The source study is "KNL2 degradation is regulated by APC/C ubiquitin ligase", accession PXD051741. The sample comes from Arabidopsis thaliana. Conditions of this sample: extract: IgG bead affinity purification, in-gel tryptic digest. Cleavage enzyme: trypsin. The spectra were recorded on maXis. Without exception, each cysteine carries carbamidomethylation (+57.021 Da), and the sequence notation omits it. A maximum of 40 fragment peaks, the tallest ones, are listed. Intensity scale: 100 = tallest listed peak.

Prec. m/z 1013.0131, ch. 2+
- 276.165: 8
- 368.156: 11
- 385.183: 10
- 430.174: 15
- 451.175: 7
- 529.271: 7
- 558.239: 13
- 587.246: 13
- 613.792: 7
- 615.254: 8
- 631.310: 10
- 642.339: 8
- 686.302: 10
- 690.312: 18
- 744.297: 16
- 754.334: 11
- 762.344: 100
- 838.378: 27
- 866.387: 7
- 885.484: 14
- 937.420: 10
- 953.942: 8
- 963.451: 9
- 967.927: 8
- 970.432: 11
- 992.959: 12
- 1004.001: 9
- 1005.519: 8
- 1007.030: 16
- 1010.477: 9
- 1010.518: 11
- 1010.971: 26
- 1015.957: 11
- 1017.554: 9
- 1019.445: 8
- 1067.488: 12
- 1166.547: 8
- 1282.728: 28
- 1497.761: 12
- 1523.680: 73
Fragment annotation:
- 529.271: y7
- 885.484: y10 +SLR
- 430.174: b3 +(+42.01)-MQQ
- 615.254: b5 +QG
- 744.297: b6 +E
- 1004.001: precursor-H2O²⁺
Candidate peptides:
* (+42.01)-MQQQGEPSVLSLRPGGGGGK, very likely, 90%
Calculated mass: 2024.0109 Da
Error: +0.4 ppm
Explained intensity: 11%
Cleavages seen: 5 of 19
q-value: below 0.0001